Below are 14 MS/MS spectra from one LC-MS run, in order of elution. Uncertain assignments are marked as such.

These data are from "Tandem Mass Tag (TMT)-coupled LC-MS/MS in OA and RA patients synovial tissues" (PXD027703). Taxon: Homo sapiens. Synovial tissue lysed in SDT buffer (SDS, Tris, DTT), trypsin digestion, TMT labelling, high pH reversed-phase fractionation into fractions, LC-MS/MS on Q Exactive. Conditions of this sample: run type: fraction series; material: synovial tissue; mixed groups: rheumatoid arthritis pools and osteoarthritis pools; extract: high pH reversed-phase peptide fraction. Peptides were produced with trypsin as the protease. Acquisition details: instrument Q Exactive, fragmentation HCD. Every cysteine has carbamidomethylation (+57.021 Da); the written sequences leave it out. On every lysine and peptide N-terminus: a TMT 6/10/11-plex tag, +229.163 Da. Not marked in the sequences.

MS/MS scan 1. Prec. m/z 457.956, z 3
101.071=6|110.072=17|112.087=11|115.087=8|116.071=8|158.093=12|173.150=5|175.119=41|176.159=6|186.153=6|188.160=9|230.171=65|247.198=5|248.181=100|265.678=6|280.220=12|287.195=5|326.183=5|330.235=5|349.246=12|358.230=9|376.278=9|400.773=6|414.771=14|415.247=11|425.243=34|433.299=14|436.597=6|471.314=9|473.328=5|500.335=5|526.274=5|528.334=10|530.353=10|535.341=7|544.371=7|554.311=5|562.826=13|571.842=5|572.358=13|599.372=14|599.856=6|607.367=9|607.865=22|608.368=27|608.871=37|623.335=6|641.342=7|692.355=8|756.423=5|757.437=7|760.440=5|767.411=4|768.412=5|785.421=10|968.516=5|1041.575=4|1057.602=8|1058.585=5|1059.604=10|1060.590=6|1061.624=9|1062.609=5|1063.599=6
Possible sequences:
1. KGPSLQQR, 65%
Measured neutral mass: 1370.846 Da
Fragment assignments:
mz,ion
101.07,immonium Q
112.09,immonium R-NH3
158.09,y1-NH3
175.12,y1
230.17,whole tag
414.77,b4^2
471.31,b5^2
535.34,b6^2
599.37,b7^2
767.41,y7-H2O
785.42,y7

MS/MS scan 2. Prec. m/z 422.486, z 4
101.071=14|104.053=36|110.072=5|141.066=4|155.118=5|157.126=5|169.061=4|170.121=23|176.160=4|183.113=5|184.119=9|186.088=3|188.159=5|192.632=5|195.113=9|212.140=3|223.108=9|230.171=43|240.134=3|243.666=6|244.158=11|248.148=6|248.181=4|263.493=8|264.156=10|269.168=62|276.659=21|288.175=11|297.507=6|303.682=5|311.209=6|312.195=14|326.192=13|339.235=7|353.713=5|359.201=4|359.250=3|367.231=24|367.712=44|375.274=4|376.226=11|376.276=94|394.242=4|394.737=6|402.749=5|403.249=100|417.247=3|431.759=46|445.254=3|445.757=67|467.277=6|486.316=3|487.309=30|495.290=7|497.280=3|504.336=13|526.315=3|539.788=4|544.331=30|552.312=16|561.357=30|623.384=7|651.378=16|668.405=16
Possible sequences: no reliable match
Measured neutral mass: 1685.915 Da

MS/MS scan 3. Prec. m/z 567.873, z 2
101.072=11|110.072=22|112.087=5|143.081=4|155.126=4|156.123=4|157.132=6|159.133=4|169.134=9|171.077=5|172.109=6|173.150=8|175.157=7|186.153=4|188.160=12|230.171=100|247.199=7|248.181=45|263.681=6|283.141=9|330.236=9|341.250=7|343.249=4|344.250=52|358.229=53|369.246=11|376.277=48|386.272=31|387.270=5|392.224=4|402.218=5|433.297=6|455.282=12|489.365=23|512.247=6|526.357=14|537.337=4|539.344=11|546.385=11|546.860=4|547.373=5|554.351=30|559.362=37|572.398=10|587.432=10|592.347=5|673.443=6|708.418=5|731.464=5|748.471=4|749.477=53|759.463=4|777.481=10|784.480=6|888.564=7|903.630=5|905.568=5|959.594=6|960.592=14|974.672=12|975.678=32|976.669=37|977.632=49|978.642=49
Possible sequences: unidentified
Measured neutral mass: 1133.731 Da

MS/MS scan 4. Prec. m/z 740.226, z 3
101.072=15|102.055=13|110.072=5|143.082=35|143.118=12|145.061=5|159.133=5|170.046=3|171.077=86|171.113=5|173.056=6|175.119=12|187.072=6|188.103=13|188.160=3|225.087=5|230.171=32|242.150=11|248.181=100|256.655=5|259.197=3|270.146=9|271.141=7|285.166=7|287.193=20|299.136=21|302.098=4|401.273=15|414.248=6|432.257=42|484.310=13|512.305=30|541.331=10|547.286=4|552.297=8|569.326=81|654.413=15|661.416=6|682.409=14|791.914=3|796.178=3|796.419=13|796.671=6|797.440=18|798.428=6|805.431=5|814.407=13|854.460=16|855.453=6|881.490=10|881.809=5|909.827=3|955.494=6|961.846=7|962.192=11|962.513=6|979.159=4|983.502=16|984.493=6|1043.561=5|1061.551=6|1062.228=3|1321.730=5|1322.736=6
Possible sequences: not identified
Measured neutral mass: 2217.656 Da

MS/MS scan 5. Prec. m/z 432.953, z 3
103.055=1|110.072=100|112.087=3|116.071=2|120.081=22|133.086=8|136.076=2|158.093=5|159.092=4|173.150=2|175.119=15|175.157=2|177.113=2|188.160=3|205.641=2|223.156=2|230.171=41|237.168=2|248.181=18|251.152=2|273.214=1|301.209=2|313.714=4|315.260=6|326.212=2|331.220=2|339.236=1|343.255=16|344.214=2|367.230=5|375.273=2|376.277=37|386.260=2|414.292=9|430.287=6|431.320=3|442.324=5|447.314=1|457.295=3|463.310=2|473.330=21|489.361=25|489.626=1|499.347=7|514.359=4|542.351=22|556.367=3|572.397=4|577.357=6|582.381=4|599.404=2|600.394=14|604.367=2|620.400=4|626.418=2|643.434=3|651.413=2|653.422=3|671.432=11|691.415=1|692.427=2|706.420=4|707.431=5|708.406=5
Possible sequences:
1. LVGTAHLK, 90%
Elemental formula: C54[13C]8H107N13[15N]2O14
Intensity explained: 57%
Backbone bonds with an ion: 7 of 7
Measured neutral mass: 1295.837 Da
Stretches of unproven order: none
Fragment assignments:
mz,ion
110.07,immonium H
223.16,int(HL-CO)
230.17,whole tag
251.15,int(HL)
313.71,y3^2
315.26,a1
343.26,b1
376.28,y1
442.32,b2
489.36,y2
499.35,b3
572.40,a4
582.38,b4-H2O
600.39,b4
626.42,y3
643.43,a5
653.42,b5-H2O
671.43,b5

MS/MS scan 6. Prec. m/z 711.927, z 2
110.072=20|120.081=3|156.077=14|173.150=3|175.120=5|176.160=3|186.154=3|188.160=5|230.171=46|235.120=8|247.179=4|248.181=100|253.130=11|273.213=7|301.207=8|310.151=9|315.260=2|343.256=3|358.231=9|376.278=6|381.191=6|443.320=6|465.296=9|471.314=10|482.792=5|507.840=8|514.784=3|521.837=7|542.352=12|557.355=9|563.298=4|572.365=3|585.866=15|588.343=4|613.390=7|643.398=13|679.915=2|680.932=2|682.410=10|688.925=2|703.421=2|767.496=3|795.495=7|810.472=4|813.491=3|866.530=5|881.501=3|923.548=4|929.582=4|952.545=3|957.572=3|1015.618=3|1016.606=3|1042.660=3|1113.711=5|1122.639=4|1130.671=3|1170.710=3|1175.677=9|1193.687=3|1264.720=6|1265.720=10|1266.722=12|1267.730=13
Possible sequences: no peptide assigned
Measured neutral mass: 1421.839 Da

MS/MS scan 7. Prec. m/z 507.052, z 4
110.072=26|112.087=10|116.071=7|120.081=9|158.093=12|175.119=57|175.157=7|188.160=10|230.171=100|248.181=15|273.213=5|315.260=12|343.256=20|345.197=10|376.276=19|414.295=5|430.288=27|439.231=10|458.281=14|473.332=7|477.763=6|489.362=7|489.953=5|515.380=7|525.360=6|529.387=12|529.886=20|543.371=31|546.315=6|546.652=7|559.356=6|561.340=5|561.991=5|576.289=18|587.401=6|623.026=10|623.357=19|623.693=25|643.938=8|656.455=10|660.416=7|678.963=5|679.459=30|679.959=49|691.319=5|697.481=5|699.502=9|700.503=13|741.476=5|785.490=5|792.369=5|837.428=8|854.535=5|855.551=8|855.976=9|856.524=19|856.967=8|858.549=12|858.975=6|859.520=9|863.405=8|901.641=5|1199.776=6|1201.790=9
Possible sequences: unknown
Measured neutral mass: 2024.179 Da
Seems to contain ions of: LSIIATDHTYR, charge 3, m/z 506.96; its peaks: y1 175.12, b2 430.29, y3 439.23, b3 543.37, y4 576.29, b4 656.46, y5 691.32, y6 792.37, y7 863.41

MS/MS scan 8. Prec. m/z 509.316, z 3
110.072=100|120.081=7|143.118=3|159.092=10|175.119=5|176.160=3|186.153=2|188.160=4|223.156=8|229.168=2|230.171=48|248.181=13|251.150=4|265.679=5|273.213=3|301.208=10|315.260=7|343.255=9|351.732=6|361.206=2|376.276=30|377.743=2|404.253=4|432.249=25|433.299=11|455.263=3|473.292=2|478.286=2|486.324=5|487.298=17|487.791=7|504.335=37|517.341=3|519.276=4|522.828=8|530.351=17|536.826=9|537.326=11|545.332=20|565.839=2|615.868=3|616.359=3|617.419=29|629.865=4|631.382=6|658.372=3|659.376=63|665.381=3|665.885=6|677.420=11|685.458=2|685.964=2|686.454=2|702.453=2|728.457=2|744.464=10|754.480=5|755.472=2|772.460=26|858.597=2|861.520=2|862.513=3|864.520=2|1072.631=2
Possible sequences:
1. AMINLHIQK, 99%
Elemental formula: C63[13C]8H122N16[15N]2O16S
Intensity explained: 66%
Backbone bonds with an ion: 8 of 8
Measured neutral mass: 1524.926 Da
Stretches of unproven order: none
Fragment assignments:
mz,ion
110.07,immonium H
223.16,int(LH-CO)
230.17,whole tag
251.15,int(LH)
273.21,a1
301.21,b1
376.28,y1
377.74,y4^2
404.25,a2
432.25,b2
455.26,b6^2
486.32,y2-H2O
504.34,y2
517.34,a3
545.33,b3
617.42,y3
631.38,a4
659.38,b4
744.46,a5
754.48,y4
772.46,b5

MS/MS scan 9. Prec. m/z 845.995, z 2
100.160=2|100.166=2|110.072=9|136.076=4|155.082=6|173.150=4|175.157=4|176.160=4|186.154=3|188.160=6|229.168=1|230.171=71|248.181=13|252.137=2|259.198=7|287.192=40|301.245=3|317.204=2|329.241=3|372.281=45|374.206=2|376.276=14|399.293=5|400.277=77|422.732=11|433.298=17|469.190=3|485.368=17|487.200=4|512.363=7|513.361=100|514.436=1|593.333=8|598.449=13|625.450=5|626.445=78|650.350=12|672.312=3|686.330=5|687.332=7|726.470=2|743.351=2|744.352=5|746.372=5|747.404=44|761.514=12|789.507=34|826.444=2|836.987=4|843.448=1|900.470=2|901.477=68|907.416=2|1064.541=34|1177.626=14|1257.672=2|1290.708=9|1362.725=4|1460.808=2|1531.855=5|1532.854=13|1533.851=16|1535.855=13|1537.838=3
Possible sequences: no confident match
Measured neutral mass: 1689.975 Da
Seems to contain ions of: GILLYGPPGCGK, charge 2, m/z 845.49; its peaks: y1 376.28, b2 400.28, y2 433.30, b3 513.36, b4 626.45, y4 650.35, y5 747.40, b5 789.51, y7 901.48, y8 1064.54, y9 1177.63, y10 1290.71

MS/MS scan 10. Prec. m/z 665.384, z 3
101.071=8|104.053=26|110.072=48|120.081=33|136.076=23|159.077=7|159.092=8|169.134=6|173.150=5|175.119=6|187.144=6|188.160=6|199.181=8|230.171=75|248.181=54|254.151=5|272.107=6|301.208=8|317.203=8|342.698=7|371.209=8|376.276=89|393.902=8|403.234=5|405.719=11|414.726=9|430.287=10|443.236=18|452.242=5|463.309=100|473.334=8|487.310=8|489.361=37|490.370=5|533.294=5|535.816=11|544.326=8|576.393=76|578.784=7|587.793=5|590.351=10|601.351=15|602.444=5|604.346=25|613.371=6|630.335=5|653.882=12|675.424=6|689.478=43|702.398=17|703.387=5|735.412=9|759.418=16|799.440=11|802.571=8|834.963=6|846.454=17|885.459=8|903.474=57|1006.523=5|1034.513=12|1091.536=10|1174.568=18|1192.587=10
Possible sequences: unidentified
Measured neutral mass: 1993.130 Da

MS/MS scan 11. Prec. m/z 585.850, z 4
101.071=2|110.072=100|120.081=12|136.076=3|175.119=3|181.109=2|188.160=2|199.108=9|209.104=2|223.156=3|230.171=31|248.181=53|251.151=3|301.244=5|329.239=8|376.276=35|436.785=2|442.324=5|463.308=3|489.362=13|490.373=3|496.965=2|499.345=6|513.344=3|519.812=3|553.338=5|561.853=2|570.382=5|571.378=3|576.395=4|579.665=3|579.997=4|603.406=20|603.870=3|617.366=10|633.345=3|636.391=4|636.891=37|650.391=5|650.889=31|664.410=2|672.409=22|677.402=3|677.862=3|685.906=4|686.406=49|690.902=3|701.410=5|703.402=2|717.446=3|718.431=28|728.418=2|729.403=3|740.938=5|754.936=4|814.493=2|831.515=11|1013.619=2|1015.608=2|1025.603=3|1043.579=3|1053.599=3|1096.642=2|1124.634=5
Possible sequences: unknown
Measured neutral mass: 2339.371 Da

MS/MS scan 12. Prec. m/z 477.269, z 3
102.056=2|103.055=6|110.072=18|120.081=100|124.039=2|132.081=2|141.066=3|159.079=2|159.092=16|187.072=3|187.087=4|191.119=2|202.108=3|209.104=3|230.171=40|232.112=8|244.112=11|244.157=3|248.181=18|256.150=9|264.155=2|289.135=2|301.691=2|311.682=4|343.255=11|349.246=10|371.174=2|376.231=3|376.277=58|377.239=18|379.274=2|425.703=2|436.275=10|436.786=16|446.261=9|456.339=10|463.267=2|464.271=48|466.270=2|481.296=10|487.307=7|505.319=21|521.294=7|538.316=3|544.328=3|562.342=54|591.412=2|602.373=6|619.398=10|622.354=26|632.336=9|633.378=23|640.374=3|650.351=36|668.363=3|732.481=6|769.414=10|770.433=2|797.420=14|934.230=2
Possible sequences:
1. FSWFAGEK, 98%
Elemental formula: C64[13C]8H102N12[15N]2O16
Intensity explained: 71%
Backbone bonds with an ion: 7 of 7
Measured neutral mass: 1428.785 Da
Stretches of unproven order: none
Fragment assignments:
mz,ion
102.06,immonium E
120.08,immonium F
159.08,int(GE-CO)
159.09,immonium W
187.07,int(GE)
230.17,whole tag
244.16,y2-H2O^2
349.25,a1
376.28,y1
377.24,b1
436.28,a2
446.26,b2-H2O
464.27,b2
487.31,y2-H2O
505.32,y2
544.33,y3-H2O
562.34,y3
622.35,a3
632.34,b3-H2O
633.38,y4
650.35,b3
797.42,b4

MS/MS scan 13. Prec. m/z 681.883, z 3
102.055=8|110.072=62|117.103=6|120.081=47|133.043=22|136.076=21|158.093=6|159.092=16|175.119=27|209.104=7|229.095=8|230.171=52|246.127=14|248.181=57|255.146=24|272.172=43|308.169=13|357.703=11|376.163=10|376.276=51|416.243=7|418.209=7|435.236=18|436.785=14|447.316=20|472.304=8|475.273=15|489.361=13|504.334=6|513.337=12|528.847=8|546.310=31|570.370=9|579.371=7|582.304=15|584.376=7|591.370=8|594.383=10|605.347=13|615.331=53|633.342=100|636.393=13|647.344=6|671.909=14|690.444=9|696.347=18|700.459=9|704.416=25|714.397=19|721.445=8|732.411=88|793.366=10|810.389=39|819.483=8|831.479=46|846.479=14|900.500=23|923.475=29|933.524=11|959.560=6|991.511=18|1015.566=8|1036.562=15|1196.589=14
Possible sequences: no peptide assigned
Measured neutral mass: 2042.627 Da
Seems to contain ions of: ITFVENVATLQFAK, charge 3, m/z 680.41; its peaks: y1 376.28, y2 447.32, b3 591.37, y3 594.38, b4 690.44, b5 819.48, b6 933.52

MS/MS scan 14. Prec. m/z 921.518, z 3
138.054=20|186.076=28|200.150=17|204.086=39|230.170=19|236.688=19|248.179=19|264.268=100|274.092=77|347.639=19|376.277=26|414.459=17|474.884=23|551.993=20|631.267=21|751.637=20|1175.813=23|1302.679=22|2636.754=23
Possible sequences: none found
Measured neutral mass: 2761.532 Da